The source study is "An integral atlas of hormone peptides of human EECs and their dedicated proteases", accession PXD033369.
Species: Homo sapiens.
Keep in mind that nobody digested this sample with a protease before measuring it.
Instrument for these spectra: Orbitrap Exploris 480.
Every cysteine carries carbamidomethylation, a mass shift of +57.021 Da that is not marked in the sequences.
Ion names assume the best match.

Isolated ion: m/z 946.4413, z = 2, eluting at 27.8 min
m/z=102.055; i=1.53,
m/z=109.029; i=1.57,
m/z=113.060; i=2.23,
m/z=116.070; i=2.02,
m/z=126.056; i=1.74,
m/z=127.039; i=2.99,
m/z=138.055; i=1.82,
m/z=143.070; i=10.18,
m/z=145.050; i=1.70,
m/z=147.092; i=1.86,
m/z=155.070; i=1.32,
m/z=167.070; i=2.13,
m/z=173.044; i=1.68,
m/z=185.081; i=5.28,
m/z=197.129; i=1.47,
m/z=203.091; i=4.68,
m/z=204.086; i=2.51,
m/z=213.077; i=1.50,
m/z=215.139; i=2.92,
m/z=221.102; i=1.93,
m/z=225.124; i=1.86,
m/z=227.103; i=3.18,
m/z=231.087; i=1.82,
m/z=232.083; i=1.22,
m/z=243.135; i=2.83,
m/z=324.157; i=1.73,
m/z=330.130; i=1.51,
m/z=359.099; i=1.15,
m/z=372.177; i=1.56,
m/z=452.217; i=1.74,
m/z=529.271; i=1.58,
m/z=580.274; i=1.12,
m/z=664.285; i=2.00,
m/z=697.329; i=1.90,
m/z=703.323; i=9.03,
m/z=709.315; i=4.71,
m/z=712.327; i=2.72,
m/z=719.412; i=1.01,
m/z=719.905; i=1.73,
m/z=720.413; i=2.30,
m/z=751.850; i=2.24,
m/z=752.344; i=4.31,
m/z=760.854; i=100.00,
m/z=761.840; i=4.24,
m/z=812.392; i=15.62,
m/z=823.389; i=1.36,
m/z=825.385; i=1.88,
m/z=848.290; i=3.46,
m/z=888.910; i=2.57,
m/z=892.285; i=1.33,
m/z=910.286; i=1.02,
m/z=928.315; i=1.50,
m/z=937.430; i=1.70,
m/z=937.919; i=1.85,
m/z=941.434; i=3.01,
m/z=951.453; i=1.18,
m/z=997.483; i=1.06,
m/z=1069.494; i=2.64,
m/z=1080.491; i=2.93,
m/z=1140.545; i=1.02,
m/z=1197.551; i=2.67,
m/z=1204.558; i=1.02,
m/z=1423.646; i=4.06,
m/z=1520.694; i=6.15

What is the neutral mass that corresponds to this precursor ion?
A neutral mass of 1890.868 Da follows from (m/z − 1.00728) × 2.

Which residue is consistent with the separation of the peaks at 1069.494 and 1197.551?
The distance between the peaks is 128.057, which fits the residue mass of glutamine (Q), 128.059.

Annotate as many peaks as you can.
{"116.070": "y1 +P", "529.271": "y4 +RQE", "812.392": "y7 +PGE", "941.434": "y8 +E", "1069.494": "y9 +Q", "1197.551": "y10 +Q", "1423.646": "y12 +PE", "712.327": "y12^2", "1520.694": "y13 +P", "760.854": "y13^2", "243.135": "b2 +EL", "372.177": "b3 +E", "823.389": "b7", "951.453": "b8 +Q", "1080.491": "b9 +E", "888.910": "b15^2", "227.103": "y2-H2O", "697.329": "y6-H2O", "703.323": "y12-H2O^2", "752.344": "y13-NH3^2", "225.124": "b2-H2O", "751.850": "b13-NH3^2", "102.055": "a1", "215.139": "a2", "937.430": "precursor-H2O^2", "937.919": "precursor-NH3^2", "324.157": "internal-EPP", "452.217": "internal-PPEQ", "580.274": "internal-PPEQQ", "709.315": "internal-PPEQQE"}

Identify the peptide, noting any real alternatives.
ELEPPEQQEPGERQEP [almost certain, 99%]

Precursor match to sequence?
The calculated m/z comes out at 946.4371, for an error of +4.5 ppm.

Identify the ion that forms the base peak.
mz=760.854; ion=y13^2; description=the last 13 residues (PPEQQEPGERQEP), charge 2+